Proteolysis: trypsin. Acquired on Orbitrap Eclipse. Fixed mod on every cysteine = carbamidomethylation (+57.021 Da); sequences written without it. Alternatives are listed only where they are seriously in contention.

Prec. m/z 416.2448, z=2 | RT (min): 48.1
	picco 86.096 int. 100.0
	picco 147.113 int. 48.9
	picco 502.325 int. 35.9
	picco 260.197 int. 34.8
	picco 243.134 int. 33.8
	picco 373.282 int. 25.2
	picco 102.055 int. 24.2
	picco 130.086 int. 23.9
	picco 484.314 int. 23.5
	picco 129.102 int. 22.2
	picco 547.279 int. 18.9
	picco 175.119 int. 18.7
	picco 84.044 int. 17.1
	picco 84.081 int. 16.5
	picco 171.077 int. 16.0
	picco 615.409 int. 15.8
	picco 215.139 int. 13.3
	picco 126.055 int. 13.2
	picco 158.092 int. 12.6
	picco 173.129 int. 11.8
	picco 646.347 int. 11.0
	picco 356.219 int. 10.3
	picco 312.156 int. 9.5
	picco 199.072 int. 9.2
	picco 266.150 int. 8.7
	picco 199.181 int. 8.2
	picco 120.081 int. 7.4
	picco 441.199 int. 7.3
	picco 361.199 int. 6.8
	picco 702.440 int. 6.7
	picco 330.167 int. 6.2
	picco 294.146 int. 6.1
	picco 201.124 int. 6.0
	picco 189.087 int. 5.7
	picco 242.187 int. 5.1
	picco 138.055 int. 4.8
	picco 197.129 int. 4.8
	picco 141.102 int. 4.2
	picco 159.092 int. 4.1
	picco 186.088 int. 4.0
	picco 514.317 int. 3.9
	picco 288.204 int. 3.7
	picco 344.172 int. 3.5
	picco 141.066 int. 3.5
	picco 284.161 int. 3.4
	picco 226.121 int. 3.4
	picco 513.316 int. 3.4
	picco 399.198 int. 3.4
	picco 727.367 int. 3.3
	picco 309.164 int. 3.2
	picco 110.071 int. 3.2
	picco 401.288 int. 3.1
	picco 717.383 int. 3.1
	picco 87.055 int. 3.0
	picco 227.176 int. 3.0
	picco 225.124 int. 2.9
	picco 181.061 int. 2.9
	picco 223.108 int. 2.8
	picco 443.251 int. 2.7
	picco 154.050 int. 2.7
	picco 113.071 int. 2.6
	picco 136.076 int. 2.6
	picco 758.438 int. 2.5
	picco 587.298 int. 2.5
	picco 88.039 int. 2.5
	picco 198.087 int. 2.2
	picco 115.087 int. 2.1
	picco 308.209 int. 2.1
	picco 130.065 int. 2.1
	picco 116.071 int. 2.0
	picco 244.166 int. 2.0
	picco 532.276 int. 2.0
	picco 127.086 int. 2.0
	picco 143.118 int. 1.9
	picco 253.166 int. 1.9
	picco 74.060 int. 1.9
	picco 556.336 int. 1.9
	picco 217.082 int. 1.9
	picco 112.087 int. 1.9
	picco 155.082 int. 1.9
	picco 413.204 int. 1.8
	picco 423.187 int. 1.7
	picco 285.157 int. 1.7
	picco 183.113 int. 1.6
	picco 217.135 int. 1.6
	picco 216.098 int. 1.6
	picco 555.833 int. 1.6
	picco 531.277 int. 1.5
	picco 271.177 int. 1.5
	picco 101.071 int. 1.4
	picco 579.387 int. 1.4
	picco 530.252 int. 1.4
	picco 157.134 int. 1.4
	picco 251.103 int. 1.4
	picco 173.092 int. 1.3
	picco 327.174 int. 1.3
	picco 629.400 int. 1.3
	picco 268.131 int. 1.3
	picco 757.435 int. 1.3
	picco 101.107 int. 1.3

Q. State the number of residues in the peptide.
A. Residues: 7.

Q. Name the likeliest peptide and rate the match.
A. ESLELLK (very strong, 99%)

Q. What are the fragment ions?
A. 86.096 immonium L/I, 147.113 y1+, 502.325 y4+, 260.197 y2+, 243.134 int. LE, 373.282 y3+, 102.055 a1+, 130.086 y1-NH3+, 484.314 y4-H2O+, 129.102 y1-H2O+, 84.044 immonium E-H2O, 84.081 immonium K-NH3, 615.409 y5+, 215.139 int. LE-CO, 173.129 int. SL-CO, 356.219 int. LEL, 312.156 b3-H2O+, 199.072 b2-H2O+, 199.181 int. LL-CO, 441.199 b4-H2O+, 702.440 y6+, 330.167 b3+, 201.124 int. SL, 189.087 a2+, 242.187 y2-H2O+, 227.176 int. LL, 225.124 int. LE-H2O, 443.251 int. SLEL, 308.209 y5++, 217.082 b2+, 183.113 int. SL-H2O, 101.107 immonium K

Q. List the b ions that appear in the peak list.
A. b2 and b3.